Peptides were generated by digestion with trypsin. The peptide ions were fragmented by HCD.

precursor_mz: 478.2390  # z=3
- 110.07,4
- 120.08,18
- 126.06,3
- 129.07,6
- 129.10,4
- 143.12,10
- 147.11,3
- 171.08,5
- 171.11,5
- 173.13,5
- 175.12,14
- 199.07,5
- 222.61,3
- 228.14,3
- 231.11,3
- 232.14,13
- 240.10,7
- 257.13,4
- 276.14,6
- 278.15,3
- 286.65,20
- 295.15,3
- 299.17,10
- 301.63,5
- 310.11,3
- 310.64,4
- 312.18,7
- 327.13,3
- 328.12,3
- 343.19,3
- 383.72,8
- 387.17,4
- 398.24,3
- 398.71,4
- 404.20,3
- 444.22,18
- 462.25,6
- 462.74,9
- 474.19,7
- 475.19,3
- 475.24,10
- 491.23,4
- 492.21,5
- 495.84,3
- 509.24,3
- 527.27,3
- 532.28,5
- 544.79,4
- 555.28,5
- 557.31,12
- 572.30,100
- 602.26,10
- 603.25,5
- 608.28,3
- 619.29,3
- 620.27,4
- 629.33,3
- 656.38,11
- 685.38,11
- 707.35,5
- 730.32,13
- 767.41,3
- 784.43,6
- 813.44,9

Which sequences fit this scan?
#1 QSEFQQLPYHR | 0.99

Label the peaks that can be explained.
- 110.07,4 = immonium H
- 120.08,18 = immonium F
- 126.06,3 = ?
- 129.07,6 = ?
- 129.10,4 = ?
- 143.12,10 = ?
- 147.11,3 = ?
- 171.08,5 = ?
- 171.11,5 = ?
- 173.13,5 = ?
- 175.12,14 = y(1)
- 199.07,5 = b(2)-NH3
- 222.61,3 = ?
- 228.14,3 = ?
- 231.11,3 = ?
- 232.14,13 = ?
- 240.10,7 = ?
- 257.13,4 = int. QQ
- 276.14,6 = int. FQ
- 278.15,3 = ?
- 286.65,20 = y(4)^2
- 295.15,3 = y(2)-NH3
- 299.17,10 = ?
- 301.63,5 = ?
- 310.11,3 = ?
- 310.64,4 = ?
- 312.18,7 = y(2)
- 327.13,3 = b(3)-H2O
- 328.12,3 = b(3)-NH3
- 343.19,3 = y(5)^2
- 383.72,8 = ?
- 387.17,4 = ?
- 398.24,3 = ?
- 398.71,4 = y(6)-NH3^2
- 404.20,3 = int. FQQ
- 444.22,18 = ?
- 462.25,6 = ?
- 462.74,9 = y(7)-NH3^2
- 474.19,7 = ?
- 475.19,3 = b(4)-NH3
- 475.24,10 = y(3)
- 491.23,4 = ?
- 492.21,5 = b(4)
- 495.84,3 = ?
- 509.24,3 = ?
- 527.27,3 = ?
- 532.28,5 = ?
- 544.79,4 = y(8)^2
- 555.28,5 = y(4)-NH3
- 557.31,12 = ?
- 572.30,100 = y(4)
- 602.26,10 = b(5)-H2O
- 603.25,5 = ?
- 608.28,3 = ?
- 619.29,3 = ?
- 620.27,4 = b(5)
- 629.33,3 = ?
- 656.38,11 = ?
- 685.38,11 = y(5)
- 707.35,5 = ?
- 730.32,13 = b(6)-H2O
- 767.41,3 = ?
- 784.43,6 = ?
- 813.44,9 = y(6)
Another precursor seems to contribute: GIQVLPDGR (2+, m/z 477.78): b(2) 171.11, y(2) 232.14, b(3) 299.17, b(4) 398.24, y(4) 444.22, y(5) 557.31, y(6) 656.38, y(7) 784.43